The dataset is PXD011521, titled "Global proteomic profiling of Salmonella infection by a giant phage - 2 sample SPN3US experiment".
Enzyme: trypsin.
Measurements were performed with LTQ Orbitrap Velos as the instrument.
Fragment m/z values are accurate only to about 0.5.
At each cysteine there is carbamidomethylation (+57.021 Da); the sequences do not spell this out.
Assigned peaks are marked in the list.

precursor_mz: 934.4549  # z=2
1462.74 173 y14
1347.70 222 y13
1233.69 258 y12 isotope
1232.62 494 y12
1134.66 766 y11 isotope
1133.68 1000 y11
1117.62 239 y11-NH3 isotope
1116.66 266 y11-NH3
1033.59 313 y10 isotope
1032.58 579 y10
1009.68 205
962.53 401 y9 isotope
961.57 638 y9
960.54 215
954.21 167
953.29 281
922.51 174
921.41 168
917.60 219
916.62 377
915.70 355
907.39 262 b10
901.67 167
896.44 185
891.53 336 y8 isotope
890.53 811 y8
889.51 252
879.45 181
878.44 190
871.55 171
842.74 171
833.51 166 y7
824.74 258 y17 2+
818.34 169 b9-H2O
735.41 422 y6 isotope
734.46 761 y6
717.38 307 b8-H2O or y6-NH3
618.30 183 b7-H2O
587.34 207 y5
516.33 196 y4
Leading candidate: GYGAGN(deam)DVTAAGVFADLLR (0.95)
Modified residues: deamidation on N6
Formula: C82H126N22O28
Mass error: -8.5 ppm
Share of listed intensity explained: 73%
Backbone bonds with an ion: 12 of 18
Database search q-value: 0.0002
Neutral mass: 1866.895 Da